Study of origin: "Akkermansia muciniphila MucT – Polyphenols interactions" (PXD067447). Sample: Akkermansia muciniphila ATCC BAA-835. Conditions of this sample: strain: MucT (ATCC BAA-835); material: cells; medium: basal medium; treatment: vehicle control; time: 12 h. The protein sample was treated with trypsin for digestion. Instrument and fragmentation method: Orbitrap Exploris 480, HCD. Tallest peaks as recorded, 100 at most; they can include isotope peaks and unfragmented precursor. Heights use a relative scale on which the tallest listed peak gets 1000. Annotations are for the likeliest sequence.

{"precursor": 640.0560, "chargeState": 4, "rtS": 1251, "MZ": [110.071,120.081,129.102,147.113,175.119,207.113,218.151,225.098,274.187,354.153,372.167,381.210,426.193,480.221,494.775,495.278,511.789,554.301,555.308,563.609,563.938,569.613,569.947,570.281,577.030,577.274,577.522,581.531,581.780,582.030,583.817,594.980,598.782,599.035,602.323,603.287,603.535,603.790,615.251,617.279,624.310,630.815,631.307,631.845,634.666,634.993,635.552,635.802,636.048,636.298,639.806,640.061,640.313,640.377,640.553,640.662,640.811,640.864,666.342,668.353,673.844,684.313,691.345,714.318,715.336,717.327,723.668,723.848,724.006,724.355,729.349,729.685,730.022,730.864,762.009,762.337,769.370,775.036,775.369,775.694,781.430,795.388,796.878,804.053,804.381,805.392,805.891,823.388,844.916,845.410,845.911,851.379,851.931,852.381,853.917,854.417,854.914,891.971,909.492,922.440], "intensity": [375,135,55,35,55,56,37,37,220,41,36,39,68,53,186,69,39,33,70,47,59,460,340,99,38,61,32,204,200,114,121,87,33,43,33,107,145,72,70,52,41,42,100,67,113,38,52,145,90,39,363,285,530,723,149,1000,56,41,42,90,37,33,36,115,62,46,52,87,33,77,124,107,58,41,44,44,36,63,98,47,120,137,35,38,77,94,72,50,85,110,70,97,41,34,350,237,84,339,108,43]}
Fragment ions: 110.07: Imm-H, 120.08: Imm-F, 175.12: y1, 207.11: a2, 225.10: int(SH), 274.19: y2, 354.15: b3-H2O, 372.17: b3, 426.19: b7²⁺, 480.22: int(HNEV), 494.78: y7²⁺, 495.28: y7²⁺ isotope, 569.61: y13³⁺, 569.95: y13³⁺ isotope, 570.28: y13³⁺ 2nd isotope, 581.53: y18⁴⁺, 581.78: y18⁴⁺ isotope, 582.03: y18⁴⁺ 2nd isotope, 603.29: y19⁴⁺, 603.54: y19⁴⁺ isotope, 603.79: y19⁴⁺ 2nd isotope, 615.25: b5, 635.55: precursor-H2O⁴⁺, 635.80: precursor-NH3⁴⁺, 636.05: precursor-NH3⁴⁺ isotope, 636.30: precursor-NH3⁴⁺ 2nd isotope, 666.34: y10²⁺, 714.32: b6, 723.67: b17³⁺, 724.01: b17³⁺ isotope, 729.35: y17³⁺, 729.69: y17³⁺ isotope, 730.02: y17³⁺ 2nd isotope, 762.01: b18³⁺, 762.34: b18³⁺ isotope, 775.04: y18³⁺, 775.37: y18³⁺ isotope, 796.88: y12-NH3²⁺, 804.05: y19³⁺, 804.38: y19³⁺ isotope, 805.39: y12²⁺, 805.89: y12²⁺ isotope, 823.39: a7, 844.92: y13-H2O²⁺, 845.41: y13-NH3²⁺, 845.91: y13-NH3²⁺ isotope, 851.38: b7, 852.38: b7 isotope, 853.92: y13²⁺, 854.42: y13²⁺ isotope, 854.91: y13²⁺ 2nd isotope, 922.44: y14²⁺
Best candidate: FSHNEVHPYDEVDWTRRDVR
How sure: 99%
Modifications: none; Monoisotopic mass: 2556.1894 Da; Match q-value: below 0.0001; Taxon: Akkermansia muciniphila; Residues whose order the peaks leave open: N4-E5, Y9-D10, E11-D13, W14-R17